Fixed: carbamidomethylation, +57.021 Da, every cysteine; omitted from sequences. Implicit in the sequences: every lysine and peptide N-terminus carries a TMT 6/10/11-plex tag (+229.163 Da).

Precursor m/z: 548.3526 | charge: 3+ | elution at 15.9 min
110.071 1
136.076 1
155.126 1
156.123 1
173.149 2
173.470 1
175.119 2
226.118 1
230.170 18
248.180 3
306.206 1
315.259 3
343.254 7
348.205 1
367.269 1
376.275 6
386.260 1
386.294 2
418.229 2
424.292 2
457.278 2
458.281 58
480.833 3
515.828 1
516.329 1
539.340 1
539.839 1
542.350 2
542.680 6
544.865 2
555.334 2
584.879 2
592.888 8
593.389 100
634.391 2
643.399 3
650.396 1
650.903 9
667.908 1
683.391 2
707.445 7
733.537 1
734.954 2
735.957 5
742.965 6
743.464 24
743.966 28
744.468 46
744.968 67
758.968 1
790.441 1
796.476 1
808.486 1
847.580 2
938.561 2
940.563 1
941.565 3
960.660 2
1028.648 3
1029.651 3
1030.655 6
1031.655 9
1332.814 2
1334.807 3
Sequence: LDPQLNKK
Posterior probability: 99%
Chemical formula: C66[13C]12H134N15[15N]3O19 | Error: -1.6 ppm | Intensity explained: 47% | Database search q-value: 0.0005 | Protein match: Putative 60S ribosomal protein (CTHT_0059140, G0SD68) | Precursor neutral mass: 1642.036 Da
Ions assigned: 376.275 -> y1; 733.537 -> y2; 367.269 -> y2^2; 847.580 -> y3; 424.292 -> y3^2; 960.660 -> y4; 480.833 -> y4^2; 544.865 -> y5^2; 593.389 -> y6^2; 650.903 -> y7^2; 343.254 -> b1; 458.281 -> b2; 555.334 -> b3; 683.391 -> b4; 796.476 -> b5; 634.391 -> b7^2; 584.879 -> y6-17^2; 315.259 -> a1; 542.350 -> prec-18^3; 542.680 -> prec-17^3; 226.118 -> int PQ; 230.170 -> tag ion

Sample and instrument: Sample source (organism): Thermochaetoides thermophila. Sample details: strain: CGMCC 3.17990; material: mycelium; medium: CCM medium; time: 3 days growth; temperature: 30, 50 and 55 °C mixed in one TMT set; fraction: 16. Cleavage enzyme: trypsin. The measurements used Q Exactive Plus as the mass spectrometer and HCD for fragmentation.